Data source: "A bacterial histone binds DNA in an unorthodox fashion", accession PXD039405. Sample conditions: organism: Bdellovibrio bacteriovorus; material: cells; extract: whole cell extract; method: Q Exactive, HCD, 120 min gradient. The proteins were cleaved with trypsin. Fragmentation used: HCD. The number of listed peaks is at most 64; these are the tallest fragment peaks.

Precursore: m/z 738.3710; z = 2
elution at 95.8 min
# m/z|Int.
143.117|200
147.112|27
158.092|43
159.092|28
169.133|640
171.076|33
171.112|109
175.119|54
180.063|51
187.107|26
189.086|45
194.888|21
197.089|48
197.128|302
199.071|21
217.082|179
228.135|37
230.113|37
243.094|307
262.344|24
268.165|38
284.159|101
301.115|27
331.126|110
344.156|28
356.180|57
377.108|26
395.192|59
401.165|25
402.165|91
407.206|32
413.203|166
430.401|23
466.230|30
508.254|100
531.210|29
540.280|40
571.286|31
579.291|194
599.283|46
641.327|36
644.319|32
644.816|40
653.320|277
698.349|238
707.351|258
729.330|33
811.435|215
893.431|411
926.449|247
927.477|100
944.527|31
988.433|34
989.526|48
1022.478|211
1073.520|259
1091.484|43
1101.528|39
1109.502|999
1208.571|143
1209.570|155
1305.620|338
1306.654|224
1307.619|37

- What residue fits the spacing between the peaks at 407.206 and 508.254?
  The gap equals 101.048 and corresponds to threonine (T), which has a residue mass of 101.048.

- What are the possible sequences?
  AVPVSEWQATMTR [confident, 99%]

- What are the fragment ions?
  143.117: a2, 158.092: y1-17, 159.092: immonium W, 169.133: internal VP-28, 171.112: b2, 175.119: y1, 187.107: internal VS, 197.128: internal VP, 268.165: b3, 284.159: internal PVS, 407.206: y3, 413.203: internal PVSE, 508.254: y4, 579.291: y5, 599.283: internal PVSEW, 653.320: y11^2+, 707.351: y6, 893.431: y7, 1022.478: y8, 1091.484: y9-18, 1109.502: y9, 1208.571: y10, 1209.570: y10 13C, 1305.620: y11
Probable co-eluting peptide: TDNAFDLGTTTYR, charge 2, m/z 737.85; its peaks: 217.082: b2, 331.126: b3, 402.165: b4, 540.280: y4, 641.327: y5, 698.349: y6, 811.435: y7, 1073.520: y9